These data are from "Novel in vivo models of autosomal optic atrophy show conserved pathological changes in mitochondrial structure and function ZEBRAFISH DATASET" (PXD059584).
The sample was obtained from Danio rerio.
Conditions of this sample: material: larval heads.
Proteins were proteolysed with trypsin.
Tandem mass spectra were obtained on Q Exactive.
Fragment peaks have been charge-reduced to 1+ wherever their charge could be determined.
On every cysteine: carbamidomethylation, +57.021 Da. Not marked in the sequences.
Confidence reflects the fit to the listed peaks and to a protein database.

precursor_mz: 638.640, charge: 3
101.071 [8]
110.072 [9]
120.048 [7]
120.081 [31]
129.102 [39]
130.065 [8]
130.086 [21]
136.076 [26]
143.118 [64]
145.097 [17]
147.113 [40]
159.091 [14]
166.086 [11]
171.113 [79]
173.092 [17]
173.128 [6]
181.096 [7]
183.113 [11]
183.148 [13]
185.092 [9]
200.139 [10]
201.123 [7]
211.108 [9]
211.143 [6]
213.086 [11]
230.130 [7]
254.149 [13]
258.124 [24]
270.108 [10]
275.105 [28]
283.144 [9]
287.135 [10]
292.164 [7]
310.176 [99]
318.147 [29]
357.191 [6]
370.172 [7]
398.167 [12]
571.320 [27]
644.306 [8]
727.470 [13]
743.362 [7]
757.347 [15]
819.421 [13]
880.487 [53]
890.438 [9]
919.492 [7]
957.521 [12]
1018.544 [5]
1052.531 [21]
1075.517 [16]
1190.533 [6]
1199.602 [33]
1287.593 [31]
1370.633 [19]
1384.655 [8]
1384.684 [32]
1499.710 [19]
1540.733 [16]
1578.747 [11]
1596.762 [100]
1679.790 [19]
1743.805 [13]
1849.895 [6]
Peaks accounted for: 147.113 y1, 310.176 y2, 880.487 y7, 1052.531 y9, 1199.602 y10, 1384.684 y12, 1499.710 y13, 1596.762 y14, 1743.805 y15, 171.113 b2, 318.147 b3, 129.102 y1-H2O, 130.086 y1-NH3, 292.164 y2-H2O, 1578.747 y14-H2O, 1679.790 y15-CH4SO, 254.149 b3-CH4SO, 1384.655 b13-H2O, 1540.733 b15-CH4SO, 143.118 a2, 173.128 int. LS-CO, 183.113 int. LS-H2O, 185.092 int. PD-CO, 201.123 int. LS, 213.086 int. PD, 270.108 int. PDG, 398.167 int. PDGQ, 101.071 imm(Q), 120.081 imm(F), 136.076 imm(Y)
Top candidate: AVM[Oxidation]PDGQFGDVRLSDYK [very high, 99%]
Modifications: oxidation on M3 | Molecular formula: C83H128N22O28S | Calculated mass: 1912.8989 Da | Explained intensity: 67% | Cleavages seen: 9 of 16 | From protein: Peroxiredoxin-1 isoform X1 (prdx1, A0AC58GT66) | Taxon: Danio rerio | Neutral mass: 1912.898 Da | Residues whose order the peaks leave open: A1-V2, G6-Q7, G9-D10, V11-D15